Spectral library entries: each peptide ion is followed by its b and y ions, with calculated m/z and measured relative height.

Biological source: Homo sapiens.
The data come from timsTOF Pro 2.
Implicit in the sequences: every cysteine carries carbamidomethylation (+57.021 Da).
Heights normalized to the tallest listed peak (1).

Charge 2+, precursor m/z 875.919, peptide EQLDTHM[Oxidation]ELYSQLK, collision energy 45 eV
258.11; 1.00 (b2)
724.33; 1.00 (b6)
871.36; 0.93 (b7)
1027.51; 0.81 (y8)
638.35; 0.80 (y5)
1265.62; 0.79 (y10)
475.29; 0.76 (y4)
587.27; 0.71 (b5)
880.48; 0.69 (y7)
1491.64; 0.59 (b12)
1113.49; 0.55 (b9)
260.20; 0.54 (y2)
1276.55; 0.44 (b10)
1164.57; 0.43 (y9)
371.19; 0.36 (b3)
751.43; 0.23 (y6)
1380.65; 0.11 (y11)
1000.40; 0.10 (b8)

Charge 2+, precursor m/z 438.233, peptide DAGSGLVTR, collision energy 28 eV
689.39; 1.00 (y7)
545.34; 0.47 (y5)
488.32; 0.44 (y4)
632.37; 0.44 (y6)
375.24; 0.27 (y3)

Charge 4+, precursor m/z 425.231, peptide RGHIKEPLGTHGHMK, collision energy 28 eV
489.25; 1.00 (y9²⁺)
464.27; 0.98 (b4)
296.69; 0.78 (b5²⁺)
642.35; 0.76 (b12²⁺)
721.41; 0.74 (b6)
361.21; 0.72 (b6²⁺)
208.11; 0.63 (y3²⁺)
613.84; 0.57 (b11²⁺)
767.36; 0.51 (y7)
278.15; 0.47 (y2)
351.19; 0.47 (b3)
880.45; 0.39 (y8)
415.21; 0.38 (y3)
609.29; 0.32 (y5)
592.37; 0.26 (b5)
977.50; 0.07 (y9)

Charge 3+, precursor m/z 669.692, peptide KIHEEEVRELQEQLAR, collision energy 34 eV
881.46; 1.00 (b14²⁺)
814.92; 0.97 (y13²⁺)
883.45; 0.89 (y14²⁺)
621.35; 0.88 (y10²⁺)
766.37; 0.81 (b6)
379.25; 0.64 (b3)
750.39; 0.63 (y12²⁺)
571.82; 0.62 (y9²⁺)
939.99; 0.58 (y15²⁺)
696.37; 0.53 (b11²⁺)
760.89; 0.47 (b12²⁺)
632.34; 0.42 (b10²⁺)
487.30; 0.39 (y4)
242.19; 0.36 (b2)
685.87; 0.36 (y11²⁺)
616.34; 0.36 (y5)
865.44; 0.34 (b7)
508.29; 0.33 (b4)
1241.70; 0.29 (y10)
986.53; 0.25 (y8)
637.33; 0.25 (b5)
857.48; 0.21 (y7)
1150.59; 0.19 (b9)
744.40; 0.12 (y6)
824.92; 0.07 (b13²⁺)